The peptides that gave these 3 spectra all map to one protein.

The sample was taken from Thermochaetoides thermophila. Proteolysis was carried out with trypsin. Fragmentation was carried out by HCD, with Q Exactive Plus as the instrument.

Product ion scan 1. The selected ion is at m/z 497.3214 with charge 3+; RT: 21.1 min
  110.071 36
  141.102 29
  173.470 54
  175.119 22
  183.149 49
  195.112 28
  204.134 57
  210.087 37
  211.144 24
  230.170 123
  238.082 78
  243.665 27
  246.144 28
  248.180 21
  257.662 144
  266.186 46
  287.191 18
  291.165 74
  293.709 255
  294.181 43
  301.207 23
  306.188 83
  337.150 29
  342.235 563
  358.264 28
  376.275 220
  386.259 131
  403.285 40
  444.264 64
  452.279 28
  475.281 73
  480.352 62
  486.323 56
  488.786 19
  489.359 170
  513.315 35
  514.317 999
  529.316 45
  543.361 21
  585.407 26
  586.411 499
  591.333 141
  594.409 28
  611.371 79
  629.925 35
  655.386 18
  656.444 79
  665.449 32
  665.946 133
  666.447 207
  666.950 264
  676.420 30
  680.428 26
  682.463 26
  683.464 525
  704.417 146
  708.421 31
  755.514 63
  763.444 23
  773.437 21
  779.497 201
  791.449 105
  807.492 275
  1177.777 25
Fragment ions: [(376.275, "y1"), (489.359, "y2"), (586.411, "y3"), (293.709, "y3(2+)"), (683.464, "y4"), (342.235, "y4(2+)"), (287.191, "b1"), (386.259, "b2"), (514.317, "b3"), (611.371, "b4"), (708.421, "b5"), (807.492, "b6"), (665.449, "y4-H2O"), (358.264, "a2"), (486.323, "a3"), (680.428, "a5"), (779.497, "a6"), (183.149, "int. PL-CO"), (195.112, "int. PP"), (211.144, "int. PL"), (294.181, "int. PPV"), (230.170, "whole tag")]
Best hit: (tmt)-GVQPPVPPLK(tmt) (very high)

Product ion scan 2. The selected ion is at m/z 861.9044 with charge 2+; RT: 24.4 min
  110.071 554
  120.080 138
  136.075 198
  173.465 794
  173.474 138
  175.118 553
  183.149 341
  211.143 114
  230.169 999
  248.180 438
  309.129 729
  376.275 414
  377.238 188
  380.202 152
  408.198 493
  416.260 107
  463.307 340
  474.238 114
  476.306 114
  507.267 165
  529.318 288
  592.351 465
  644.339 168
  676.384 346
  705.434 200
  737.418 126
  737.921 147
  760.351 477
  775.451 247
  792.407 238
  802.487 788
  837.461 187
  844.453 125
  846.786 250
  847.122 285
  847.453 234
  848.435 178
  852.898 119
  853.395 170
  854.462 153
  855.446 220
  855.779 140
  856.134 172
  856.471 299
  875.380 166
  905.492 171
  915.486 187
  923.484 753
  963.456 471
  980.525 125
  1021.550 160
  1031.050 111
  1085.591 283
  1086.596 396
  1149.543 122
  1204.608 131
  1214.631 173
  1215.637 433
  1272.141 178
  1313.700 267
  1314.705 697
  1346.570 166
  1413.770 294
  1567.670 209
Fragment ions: [(175.118, "y1"), (760.351, "y5"), (875.380, "y6"), (1346.570, "y10"), (377.238, "b1"), (476.306, "b2"), (848.435, "b5"), (963.456, "b6"), (1149.543, "b7"), (852.898, "precursor-H2O(2+)"), (853.395, "precursor-NH3(2+)"), (110.071, "H immonium"), (120.080, "F immonium"), (230.169, "whole tag")]
Best hit: (tmt)-FVEQDDWFHDR (very high)

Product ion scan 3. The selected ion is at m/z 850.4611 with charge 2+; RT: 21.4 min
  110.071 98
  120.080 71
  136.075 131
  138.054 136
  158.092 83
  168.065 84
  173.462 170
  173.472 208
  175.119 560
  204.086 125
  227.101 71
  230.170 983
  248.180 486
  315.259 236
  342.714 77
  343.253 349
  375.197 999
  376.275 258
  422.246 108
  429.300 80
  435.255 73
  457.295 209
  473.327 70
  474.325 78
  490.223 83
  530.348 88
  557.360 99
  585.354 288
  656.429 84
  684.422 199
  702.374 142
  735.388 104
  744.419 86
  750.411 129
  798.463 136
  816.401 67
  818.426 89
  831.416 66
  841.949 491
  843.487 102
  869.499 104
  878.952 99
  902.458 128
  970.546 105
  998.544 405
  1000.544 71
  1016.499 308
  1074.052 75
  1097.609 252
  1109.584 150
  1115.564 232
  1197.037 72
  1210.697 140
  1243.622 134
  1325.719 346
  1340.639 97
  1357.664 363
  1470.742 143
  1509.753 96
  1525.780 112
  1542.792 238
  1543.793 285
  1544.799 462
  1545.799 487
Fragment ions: [(175.119, "y1"), (375.197, "y3"), (490.223, "y4"), (702.374, "y6"), (831.416, "y7"), (902.458, "y8"), (1016.499, "y9"), (1115.564, "y10"), (1243.622, "y11"), (1357.664, "y12"), (343.253, "b1"), (457.295, "b2"), (585.354, "b3"), (684.422, "b4"), (798.463, "b5"), (869.499, "b6"), (998.544, "b7"), (1097.609, "b8"), (1210.697, "b9"), (1325.719, "b10"), (158.092, "y1-NH3"), (1340.639, "y12-NH3"), (315.259, "a1"), (429.300, "a2"), (557.360, "a3"), (656.429, "a4"), (970.546, "a7"), (841.949, "precursor-NH3(2+)"), (230.170, "whole tag")]
Best hit: (tmt)-LNQVNAEVIDAER (very high)

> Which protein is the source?
Putative vacuolar protein sorting-associated protein (CTHT_0068290, G0SH11, Chaetomium thermophilum).

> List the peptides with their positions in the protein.
GVQPPVPPLK (99-108), FVEQDDWFHDR (333-343), LNQVNAEVIDAER (479-491).

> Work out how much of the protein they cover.
Sequence coverage: 34/589 residues, 6%.